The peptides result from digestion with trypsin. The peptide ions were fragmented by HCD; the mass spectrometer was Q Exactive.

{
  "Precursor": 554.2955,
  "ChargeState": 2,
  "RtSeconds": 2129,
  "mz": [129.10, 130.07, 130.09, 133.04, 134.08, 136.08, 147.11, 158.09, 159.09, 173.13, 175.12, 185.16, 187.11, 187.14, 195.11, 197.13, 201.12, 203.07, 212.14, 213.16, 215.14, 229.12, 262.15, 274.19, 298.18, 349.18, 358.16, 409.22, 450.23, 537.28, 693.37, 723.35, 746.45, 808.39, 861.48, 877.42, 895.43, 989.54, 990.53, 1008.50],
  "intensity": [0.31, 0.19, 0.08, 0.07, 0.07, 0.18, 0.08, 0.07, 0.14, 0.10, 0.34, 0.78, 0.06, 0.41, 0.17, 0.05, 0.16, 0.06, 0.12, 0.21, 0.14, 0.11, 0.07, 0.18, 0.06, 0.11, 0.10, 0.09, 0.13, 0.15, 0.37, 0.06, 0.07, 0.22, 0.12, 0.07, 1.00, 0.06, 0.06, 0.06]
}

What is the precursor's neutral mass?
By the relation M = (m/z − 1.00728) × 2, M is 1106.576 Da.

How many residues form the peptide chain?
10 residues in total.

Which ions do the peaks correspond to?
y8+ 895.43
a2+ 185.16
y6+ 693.37
y1+ 175.12
y7+ 808.39
b2+ 213.16
internal-LS 201.12
y4+ 537.28
internal-LS-CO 173.13
y3+ 409.22
y8-H2O+ 877.42
y1-NH3+ 158.09
y2+ 262.15
y9+ 1008.50
internal-SN[Deamidated] 203.07

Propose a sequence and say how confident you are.
VLSN[Deamidated]GVQFSR (confidence 0.99)